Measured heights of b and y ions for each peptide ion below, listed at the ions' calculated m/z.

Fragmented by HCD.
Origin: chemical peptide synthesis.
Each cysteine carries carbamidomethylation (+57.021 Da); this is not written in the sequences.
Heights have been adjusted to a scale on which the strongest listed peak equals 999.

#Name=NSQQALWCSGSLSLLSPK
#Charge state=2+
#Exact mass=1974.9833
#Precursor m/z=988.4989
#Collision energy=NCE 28
m/z (Th)  Intensity  assignment
147.113  35  y1+
202.082  40  b2+
244.166  274  y2+
330.141  154  b3+
331.198  340  y3+
444.282  88  y4+
458.199  195  b4+
529.237  445  b5+
557.366  61  y5+
642.321  219  b6+
644.398  146  y6+
667.842  11  y12++
724.384  9  y13++
757.482  44  y7+
823.932  30  y15++
828.400  165  b7+
844.514  52  y8+
887.961  59  y16++
901.535  207  y9+
1075.463  14  b9+
1148.598  857  y11+
1219.516  11  b11+
1334.677  999  y12+
1447.761  382  y13+
1518.798  242  y14+
1646.857  79  y15+

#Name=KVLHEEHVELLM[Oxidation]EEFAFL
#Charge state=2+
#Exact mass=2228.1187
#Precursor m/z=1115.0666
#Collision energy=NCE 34
m/z (Th)  Intensity  assignment
132.102  50  y1+
279.170  256  y2+
341.255  68  b3+
478.314  107  b4+
551.288  999  b9++
607.356  100  b5+
607.830  769  b10++
664.372  455  b11++
736.399  112  b6+
737.890  201  b12++
802.411  179  b13++
866.932  108  b14++
873.458  277  b7+
940.467  60  b15++
972.526  231  b8+
1101.569  360  b9+

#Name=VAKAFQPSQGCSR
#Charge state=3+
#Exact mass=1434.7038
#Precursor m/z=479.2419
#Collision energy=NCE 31
m/z (Th)  Intensity  assignment
171.113  134  b2+
175.119  59  y1+
240.105  11  y4++
259.160  17  b5++
262.151  80  y2+
299.208  39  b3+
304.134  24  y5++
323.190  110  b6++
370.245  102  b4+
371.716  34  b7++
396.177  469  y7++
415.232  29  b8++
422.182  85  y3+
479.203  999  y4+
479.261  41  b9++
517.313  94  b5+
607.262  929  y5+
633.306  132  y11++
645.372  426  b6+
668.825  105  y12++
694.294  505  y6+
791.346  844  y7+
829.457  30  b8+
919.405  25  y8+
1066.474  27  y9+
1137.511  27  y10+

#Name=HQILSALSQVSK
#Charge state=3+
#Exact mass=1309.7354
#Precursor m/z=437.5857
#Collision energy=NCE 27
m/z (Th)  Intensity  assignment
147.113  130  y1+
234.145  192  y2+
246.650  23  b4++
266.125  146  b2+
274.656  48  y5++
290.166  83  b5++
331.198  120  y6++
333.213  161  y3+
379.209  490  b3+
382.227  31  b7++
410.232  511  y8++
425.743  26  b8++
461.272  102  y4+
492.293  220  b4+
548.304  999  y5+
579.325  165  b5+
650.362  471  b6+
661.388  478  y6+
732.425  162  y7+
763.446  45  b7+
819.457  196  y8+

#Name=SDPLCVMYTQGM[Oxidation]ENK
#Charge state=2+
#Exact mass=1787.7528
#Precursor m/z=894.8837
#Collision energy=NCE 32
m/z (Th)  Intensity  assignment
147.113  77  y1+
203.066  86  b2+
261.156  227  y2+
300.119  630  b3+
390.198  115  y3+
413.203  316  b4+
537.234  96  y4+
573.234  345  b5+
594.255  499  y5+
672.302  375  b6+
688.786  47  y11++
722.314  227  y6+
793.854  362  y13++
803.343  136  b7+
823.361  663  y7+
986.425  738  y8+
1117.465  999  y9+
1216.534  572  y10+
1376.564  591  y11+
1489.648  59  y12+

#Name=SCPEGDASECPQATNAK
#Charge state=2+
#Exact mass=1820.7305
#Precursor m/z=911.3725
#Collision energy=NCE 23
m/z (Th)  Intensity  assignment
147.113  12  y1+
218.150  13  y2+
248.070  76  b2+
332.193  26  y3+
345.123  2  b3+
433.241  35  y4+
474.165  32  b4+
504.278  23  y5+
531.187  11  b5+
646.214  30  b6+
717.251  47  b7+
729.389  108  y7+
787.841  999  y15++
804.283  22  b8+
867.857  16  y16++
889.420  89  y8+
933.325  42  b9+
1018.462  39  y9+
1093.356  53  b10+
1105.494  81  y10+
1176.531  44  y11+
1291.558  15  y12+
1318.467  14  b12+
1348.580  47  y13+
1389.505  16  b13+
1477.622  6  y14+
1490.552  10  b14+
1574.675  42  y15+
1604.595  3  b15+
1675.632  3  b16+

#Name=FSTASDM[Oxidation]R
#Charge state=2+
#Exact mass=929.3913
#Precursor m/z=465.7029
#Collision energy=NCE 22
m/z (Th)  Intensity  assignment
235.108  545  b2+
322.154  173  y2+
336.155  49  b3+
348.653  264  y6++
437.181  149  y3+
524.213  582  y4+
595.250  417  y5+
696.298  999  y6+
783.330  355  y7+

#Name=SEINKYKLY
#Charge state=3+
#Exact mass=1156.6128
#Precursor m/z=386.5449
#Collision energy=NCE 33
m/z (Th)  Intensity  assignment
182.081  999  y1+
217.082  587  b2+
295.165  238  y2+
357.713  72  y5++
368.187  128  b6++
414.734  335  y6++
423.260  497  y3+
471.276  194  y7++
586.324  365  y4+
714.419  338  y5+
828.461  286  y6+

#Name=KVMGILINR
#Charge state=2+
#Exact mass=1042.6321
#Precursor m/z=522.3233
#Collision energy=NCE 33
m/z (Th)  Intensity  assignment
175.119  90  y1+
228.171  82  b2+
289.162  27  y2+
359.211  36  b3+
402.246  63  y3+
408.742  3  y7++
416.233  11  b4+
458.276  5  y8++
515.330  158  y4+
529.317  24  b5+
628.414  54  y5+
642.401  11  b6+
685.436  374  y6+
755.485  7  b7+
816.476  999  y7+
869.528  4  b8+
915.544  360  y8+

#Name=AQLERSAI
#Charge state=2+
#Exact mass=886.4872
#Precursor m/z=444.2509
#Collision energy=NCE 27
m/z (Th)  Intensity  assignment
132.102  72  y1+
200.103  371  b2+
203.139  11  y2+
299.669  2  b5++
313.187  27  b3+
343.185  14  b6++
344.703  12  y6++
378.704  8  b7++
408.732  15  y7++
446.272  48  y4+
575.315  245  y5+
598.331  13  b5+
685.363  28  b6+
688.399  999  y6+
756.400  80  b7+
816.457  16  y7+

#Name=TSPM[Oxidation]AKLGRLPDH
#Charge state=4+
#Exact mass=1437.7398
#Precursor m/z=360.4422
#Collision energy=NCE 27
m/z (Th)  Intensity  assignment
156.077  257  y1+
189.087  133  b2+
347.685  56  y6++
404.227  66  y7++
417.561  999  y11+++
446.571  153  y12+++
468.275  45  y8++
503.793  125  y9++
577.311  142  y10++
694.363  57  y6+
807.447  47  y7+